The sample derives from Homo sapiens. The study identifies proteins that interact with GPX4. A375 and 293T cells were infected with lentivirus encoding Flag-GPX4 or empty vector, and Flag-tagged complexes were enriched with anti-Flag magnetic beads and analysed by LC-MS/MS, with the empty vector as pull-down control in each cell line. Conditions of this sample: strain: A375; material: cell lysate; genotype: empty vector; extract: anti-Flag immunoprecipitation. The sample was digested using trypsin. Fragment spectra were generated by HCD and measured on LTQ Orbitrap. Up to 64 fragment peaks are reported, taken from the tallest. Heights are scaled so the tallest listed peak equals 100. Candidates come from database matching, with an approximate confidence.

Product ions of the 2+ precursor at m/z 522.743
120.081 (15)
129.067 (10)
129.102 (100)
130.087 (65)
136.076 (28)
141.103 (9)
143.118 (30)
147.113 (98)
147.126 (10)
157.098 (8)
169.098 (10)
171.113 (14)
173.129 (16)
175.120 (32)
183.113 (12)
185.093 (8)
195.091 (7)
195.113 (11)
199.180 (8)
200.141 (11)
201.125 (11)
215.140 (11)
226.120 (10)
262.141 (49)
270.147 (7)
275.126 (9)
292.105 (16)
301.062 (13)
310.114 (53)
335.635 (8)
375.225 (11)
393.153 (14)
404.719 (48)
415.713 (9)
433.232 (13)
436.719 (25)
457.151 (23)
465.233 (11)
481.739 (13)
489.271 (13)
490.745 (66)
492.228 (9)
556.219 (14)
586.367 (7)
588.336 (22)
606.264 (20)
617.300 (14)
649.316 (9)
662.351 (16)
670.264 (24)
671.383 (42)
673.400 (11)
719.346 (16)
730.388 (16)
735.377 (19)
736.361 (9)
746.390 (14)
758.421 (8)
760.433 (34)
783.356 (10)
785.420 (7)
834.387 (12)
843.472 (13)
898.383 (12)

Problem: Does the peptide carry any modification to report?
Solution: Yes. To report: oxidation on M4.

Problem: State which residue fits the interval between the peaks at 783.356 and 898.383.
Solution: gap=115.027; residue=aspartate (D); residue mass=115.027

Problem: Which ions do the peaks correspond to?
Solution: y1 +K = 147.113 | y2 +D = 262.141 | y3 +L = 375.225 | y4 +N = 489.271 | y5 +V = 588.336 | y6 +M(ox) = 735.377 | y7²⁺ +H = 436.719 | y8²⁺ +G = 465.233 | b3 +DGH = 310.114 | b4 +M(ox) = 457.151 | b5 +V = 556.219 | b6 +N = 670.264 | b6²⁺ = 335.635 | b7 +L = 783.356 | b8 +D = 898.383 | y1-H2O = 129.102 | y1-NH3 = 130.087 | y7-CH4SO²⁺ = 404.719 | y8-CH4SO²⁺ = 433.232 | b3-H2O = 292.105 | b4-CH4SO = 393.153 | b6-CH4SO = 606.264 | b7-CH4SO = 719.346 | parent-CH4SO²⁺ = 490.745

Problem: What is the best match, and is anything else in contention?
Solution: DGHM(ox)VNLDK, probability 0.99

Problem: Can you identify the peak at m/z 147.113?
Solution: The peak at m/z 147.113 belongs to y1, i.e. the last residue (K), charge 1+.

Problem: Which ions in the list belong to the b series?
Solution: b3, b4, b5, b6, b7 and b8.

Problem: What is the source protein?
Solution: Phospholipid hydroperoxide glutathione peroxidase GPX4 (GPX4, P36969), residues 50 to 58.

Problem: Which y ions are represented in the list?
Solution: y1, y2, y3, y4, y5, y6, y7 and y8.